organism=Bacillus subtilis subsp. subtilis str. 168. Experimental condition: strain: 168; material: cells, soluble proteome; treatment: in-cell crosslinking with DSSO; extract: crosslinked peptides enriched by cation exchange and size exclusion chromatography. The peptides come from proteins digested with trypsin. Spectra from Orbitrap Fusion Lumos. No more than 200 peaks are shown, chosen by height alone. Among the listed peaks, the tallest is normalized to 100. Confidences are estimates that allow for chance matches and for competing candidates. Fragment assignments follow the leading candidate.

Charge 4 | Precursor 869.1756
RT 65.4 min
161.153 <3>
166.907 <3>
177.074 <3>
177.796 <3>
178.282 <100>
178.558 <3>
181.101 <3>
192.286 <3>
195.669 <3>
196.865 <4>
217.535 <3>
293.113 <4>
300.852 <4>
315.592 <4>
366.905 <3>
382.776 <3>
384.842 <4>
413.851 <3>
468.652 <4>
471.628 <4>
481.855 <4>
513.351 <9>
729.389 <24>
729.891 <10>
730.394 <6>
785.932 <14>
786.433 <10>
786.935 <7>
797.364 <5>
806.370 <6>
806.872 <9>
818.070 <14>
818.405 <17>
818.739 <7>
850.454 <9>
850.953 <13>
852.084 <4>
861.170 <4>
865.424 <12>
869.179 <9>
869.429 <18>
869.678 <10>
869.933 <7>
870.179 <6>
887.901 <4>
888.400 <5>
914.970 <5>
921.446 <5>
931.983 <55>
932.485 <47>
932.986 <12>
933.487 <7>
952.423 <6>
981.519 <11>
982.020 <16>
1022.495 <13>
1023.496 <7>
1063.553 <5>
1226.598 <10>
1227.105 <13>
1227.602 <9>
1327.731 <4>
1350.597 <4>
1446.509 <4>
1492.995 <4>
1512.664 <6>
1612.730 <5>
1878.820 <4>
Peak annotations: 293.113 is int. YE; 513.351 is y4; 729.389 is y13^2+; 729.891 is y13^2+ isotope; 730.394 is y13^2+ 2nd isotope; 785.932 is y14^2+; 786.433 is y14^2+ isotope; 786.935 is y14^2+ 2nd isotope; 797.364 is b13-H2O^2+; 806.370 is b13^2+; 806.872 is b13^2+ isotope; 818.070 is y21^3+; 818.405 is y21^3+ isotope; 818.739 is y21^3+ 2nd isotope; 850.454 is y15^2+; 850.953 is y15^2+ isotope; 869.179 is precursor^4+; 869.429 is precursor^4+ isotope; 869.678 is precursor^4+ 2nd isotope; 869.933 is precursor^4+ 3rd isotope; 887.901 is b14^2+; 888.400 is b14^2+ isotope; 921.446 is b7; 931.983 is y16^2+; 932.485 is y16^2+ isotope; 932.986 is y16^2+ 2nd isotope; 933.487 is y16^2+ 3rd isotope; 952.423 is b15^2+; 981.519 is y17^2+; 982.020 is y17^2+ isotope; 1022.495 is b8; 1023.496 is b8 isotope; 1226.598 is y21^2+; 1227.105 is y21^2+ isotope; 1227.602 is y21^2+ 2nd isotope; 1512.664 is b12
Call: VKWDQTYTPDDYVYEISQDNSLSNVPLRK (confidence 0.90)
Modified residues: none
Elemental formula: C155H233N39O52
Backbone bonds with an ion: 8 of 28
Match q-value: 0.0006
Species: Bacillus subtilis
Measured neutral mass: 3472.673 Da
Stretches of unproven order: V1-Y7, P9-Y12, S17-V25, P26-K29